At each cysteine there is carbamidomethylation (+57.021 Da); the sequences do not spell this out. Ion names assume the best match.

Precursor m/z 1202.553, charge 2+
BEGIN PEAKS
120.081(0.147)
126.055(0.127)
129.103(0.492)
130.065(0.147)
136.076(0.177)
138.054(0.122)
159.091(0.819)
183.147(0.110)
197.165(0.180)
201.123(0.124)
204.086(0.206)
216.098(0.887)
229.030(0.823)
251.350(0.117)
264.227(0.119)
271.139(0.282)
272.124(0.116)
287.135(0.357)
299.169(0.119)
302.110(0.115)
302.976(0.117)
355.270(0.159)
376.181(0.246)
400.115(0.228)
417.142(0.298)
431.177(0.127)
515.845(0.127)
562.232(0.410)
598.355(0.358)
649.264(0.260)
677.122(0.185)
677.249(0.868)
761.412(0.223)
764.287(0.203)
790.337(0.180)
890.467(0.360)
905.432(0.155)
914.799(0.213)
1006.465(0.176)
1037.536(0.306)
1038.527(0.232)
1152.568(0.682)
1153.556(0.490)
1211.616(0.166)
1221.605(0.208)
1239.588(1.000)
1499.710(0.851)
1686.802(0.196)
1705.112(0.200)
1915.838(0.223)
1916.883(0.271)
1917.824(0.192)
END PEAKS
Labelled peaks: 376.181 is y4, 355.270 is b3, 598.355 is b6, 761.412 is b7, 890.467 is b8, 1037.536 is b9, 1152.568 is b10, 1239.588 is b11, 1499.710 is b13, 1915.838 is b16, 271.139 is y3-H2O, 272.124 is y3-NH3, 1006.465 is b17-NH3 2+, 287.135 is SQA internal, 417.142 is WDD internal, 431.177 is DDIS internal, 562.232 is PYWD internal, 790.337 is PYWDDI internal, 120.081 is immonium F, 136.076 is immonium Y, 159.091 is immonium W
Top hit: KILAGDYEFDSPYWDDISQAA
Conf.: 0.99
Modifications: none
Formula: C110H154N24O37
Theoretical neutral mass: 2403.0907 Da
Share of listed intensity explained: 48%
Protein match: CaM kinase-like vesicle-associated protein (CAMKV, Q8NCB2)
Location: 239-259
Taxon: Homo sapiens
Measured neutral mass: 2403.091 Da

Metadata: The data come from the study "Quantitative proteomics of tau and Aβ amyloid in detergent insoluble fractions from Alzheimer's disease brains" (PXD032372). The analysed material came from Homo sapiens. The sample was digested using Lys-N. Instrument: Orbitrap Eclipse; fragmentation: HCD.